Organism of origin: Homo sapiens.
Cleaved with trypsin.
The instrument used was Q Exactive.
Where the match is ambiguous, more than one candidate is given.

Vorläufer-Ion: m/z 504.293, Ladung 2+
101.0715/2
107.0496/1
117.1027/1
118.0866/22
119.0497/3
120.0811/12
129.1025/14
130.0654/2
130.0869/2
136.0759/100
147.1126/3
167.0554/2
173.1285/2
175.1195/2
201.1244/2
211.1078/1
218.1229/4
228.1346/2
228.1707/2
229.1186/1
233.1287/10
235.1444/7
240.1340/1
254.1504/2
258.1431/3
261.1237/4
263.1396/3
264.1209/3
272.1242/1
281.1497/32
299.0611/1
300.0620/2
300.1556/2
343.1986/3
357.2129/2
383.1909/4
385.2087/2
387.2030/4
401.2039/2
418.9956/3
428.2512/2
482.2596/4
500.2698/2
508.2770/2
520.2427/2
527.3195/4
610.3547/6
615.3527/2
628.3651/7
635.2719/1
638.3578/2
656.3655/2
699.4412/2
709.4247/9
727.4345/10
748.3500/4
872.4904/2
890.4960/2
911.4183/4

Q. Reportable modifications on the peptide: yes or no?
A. No, none.

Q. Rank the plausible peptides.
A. VKDLATVYV
Confidence: 99%

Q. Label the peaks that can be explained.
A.
  136.0759 imm(Y)
  281.1497 y2
  118.0866 y1
  727.4345 b7
  709.4247 b7-H2O
  628.3651 b6
  610.3547 b6-H2O
  527.3195 b5
  343.1986 b3
  263.1396 y2-H2O
  228.1707 b2
  201.1244 int. TV
  173.1285 int. TV-CO
  300.1556 int. DLA
  428.2512 int. KDLA
  401.2039 int. DLAT
  699.4412 a7
  872.4904 b8-H2O
  890.4960 b8
  357.2129 int. KDL
  229.1186 int. DL

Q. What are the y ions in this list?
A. y1 and y2.

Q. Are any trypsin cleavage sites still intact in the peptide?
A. It contains 1, located after K2.

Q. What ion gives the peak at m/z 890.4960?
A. The signal at m/z 890.4960 is annotated b8: the first 8 residues (VKDLATVY), charge 1+.

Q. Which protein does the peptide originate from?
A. Apolipoprotein A-I (APOA1, P02647), residues 35 to 43.